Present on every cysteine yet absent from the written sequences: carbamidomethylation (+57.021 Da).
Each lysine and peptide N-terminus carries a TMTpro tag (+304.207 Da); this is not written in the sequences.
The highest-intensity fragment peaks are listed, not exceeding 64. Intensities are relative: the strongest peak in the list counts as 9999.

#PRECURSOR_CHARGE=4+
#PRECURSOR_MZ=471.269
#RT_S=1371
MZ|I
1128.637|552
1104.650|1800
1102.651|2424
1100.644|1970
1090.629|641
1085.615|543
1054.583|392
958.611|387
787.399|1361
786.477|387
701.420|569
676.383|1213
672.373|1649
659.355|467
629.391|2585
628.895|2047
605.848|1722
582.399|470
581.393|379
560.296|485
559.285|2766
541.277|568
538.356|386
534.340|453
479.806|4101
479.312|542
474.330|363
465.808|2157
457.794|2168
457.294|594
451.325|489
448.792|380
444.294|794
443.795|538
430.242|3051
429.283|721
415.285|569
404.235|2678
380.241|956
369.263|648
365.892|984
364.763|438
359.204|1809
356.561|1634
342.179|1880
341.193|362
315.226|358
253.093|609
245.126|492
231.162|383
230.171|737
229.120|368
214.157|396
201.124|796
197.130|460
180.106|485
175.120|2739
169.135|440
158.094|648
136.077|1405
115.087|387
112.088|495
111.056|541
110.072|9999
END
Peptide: RPVVTTHDLEAPSR
Conf.: almost certain, 99%
Mods: only the fixed ones
Molecular formula: C75[13C]7H137N23[15N]2O25
Calculated monoisotopic mass: 1881.0393 Da
Cleavages seen: 9 of 13
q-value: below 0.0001
Taxon: Mus musculus
Order not fixed by the main ion series: P2-T5, P12-S13
Peak annotations:
110.072: imm. H
112.088: imm. R-NH3
158.094: y1-NH3
169.135: int(PV-CO)
175.120: y1
180.106: y3^2
197.130: int(PV)
201.124: int(VT)
229.120: int(DL)
231.162: b1^2
245.126: y2-NH3
253.093: int(HD)
341.193: y3-H2O
342.179: y3-NH3
359.204: y3
365.892: b7^3
404.235: b8^3
429.283: b5^2
430.242: y4
479.806: b6^2
541.277: y5-H2O
559.285: y5
605.848: b8^2
672.373: y6
787.399: y7
958.611: b6

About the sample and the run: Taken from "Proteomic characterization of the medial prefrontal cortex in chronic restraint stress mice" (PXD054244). Sample organism: Mus musculus. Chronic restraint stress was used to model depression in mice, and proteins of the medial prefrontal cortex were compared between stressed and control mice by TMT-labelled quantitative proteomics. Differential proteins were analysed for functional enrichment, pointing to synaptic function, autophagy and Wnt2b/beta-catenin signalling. The sample: material: medial prefrontal cortex. Peptides were produced with trypsin as the protease. The instrument used was Orbitrap Fusion Lumos.